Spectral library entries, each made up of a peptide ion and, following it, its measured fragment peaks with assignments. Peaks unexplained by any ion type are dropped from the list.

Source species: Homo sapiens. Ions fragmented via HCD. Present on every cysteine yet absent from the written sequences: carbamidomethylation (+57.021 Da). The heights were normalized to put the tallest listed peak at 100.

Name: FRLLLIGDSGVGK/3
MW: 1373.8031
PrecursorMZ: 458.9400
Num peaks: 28
120.080 6 immonium F
129.102 7 y1-H2O
130.086 2 y1-NH3
147.112 5 y1
173.056 4 internal GD
186.124 2 y2-H2O
199.180 10 internal LL-CO
204.134 22 y2
227.176 4 internal LL
286.139 2 internal IGD
287.148 6 b2-NH3
303.202 7 y3
304.176 7 b2
317.109 5 internal GDSG
360.224 7 y4
417.261 9 b3
447.256 27 y5
502.349 11 a4
513.313 2 b4-NH3
530.344 42 b4
562.282 15 y6
601.291 4 y7-H2O
615.434 32 a5
619.303 81 y7
643.428 100 b5
728.513 3 a6
732.387 16 y8
756.509 6 b6
Match probability: 99%

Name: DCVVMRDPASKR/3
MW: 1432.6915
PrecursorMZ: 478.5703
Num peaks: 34
141.101 3 internal PA-CO
159.076 13 internal AS
169.096 3 internal PA
171.149 5 internal VV-CO
175.119 35 y1
199.143 3 internal VV
216.134 6 internal SK
248.069 17 a2
276.064 38 b2
279.671 24 y5^2+
284.124 13 internal DPA
375.132 5 b3
387.215 3 internal VMR
390.245 11 y3
415.234 9 y7^2+
461.281 13 y4
472.241 4 y8-NH3^2+
474.200 3 b4
480.754 30 y8^2+
502.242 17 internal VMRD
521.280 6 y9-H2O^2+
521.774 9 y9-NH3^2+
530.288 100 y9^2+
541.308 5 y5-NH3
558.334 54 y5
571.314 8 y10-NH3^2+
579.822 96 y10^2+
655.346 3 y6-H2O
659.836 6 y11^2+
673.360 5 y6
761.341 3 b6
812.435 3 y7-NH3
876.367 12 b7
943.474 5 y8-NH3
Match probability: 99%

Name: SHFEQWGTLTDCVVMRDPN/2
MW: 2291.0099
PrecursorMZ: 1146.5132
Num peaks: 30
197.102 8 a2
225.098 100 b2
230.114 7 y2
372.165 50 b3
405.175 8 internal FEQ
458.239 19 internal WGTL
501.212 26 b4
629.268 50 b5
632.286 12 y5
731.349 13 y6
787.349 12 a6
815.352 41 b6
973.417 10 b8
974.428 12 b16^2+
990.452 38 y8
1031.962 32 b17^2+
1105.475 11 y9
1138.006 35 precursor-NH3^2+
1206.521 11 y10
1302.553 9 b11
1319.599 9 y11
1420.656 10 y12
1460.669 11 y13-NH3
1477.688 77 y13
1646.752 9 y14-NH3
1660.768 9 b14
1663.750 42 y14
1774.779 10 b15-NH3
1920.854 13 y16
2067.931 21 y17
Match probability: 99%

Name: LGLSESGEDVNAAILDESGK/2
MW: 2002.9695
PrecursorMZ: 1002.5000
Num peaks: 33
129.103 26 y1-H2O
147.114 15 y1
171.114 7 b2
199.074 5 internal SE-H2O
201.125 8 internal LS
204.136 17 y2
217.084 15 internal SE
258.147 8 internal GLS
284.198 15 b3
291.169 29 y3
353.221 15 b4-H2O
371.230 6 b4
387.190 8 internal GLSE
420.214 31 y4
482.264 5 b5-H2O
535.239 55 y5
630.309 6 y6-H2O
648.324 100 y6
755.360 6 b8-H2O
761.409 56 y7
773.376 6 b8
832.448 51 y8
888.405 15 b9
903.494 34 y9
993.485 15 precursor-H2O^2+
1017.532 68 y10
1116.600 38 y11
1231.626 43 y12
1360.672 23 y13
1417.695 45 y14
1504.742 53 y15
1633.775 6 y16
1720.811 9 y17
Match probability: 99%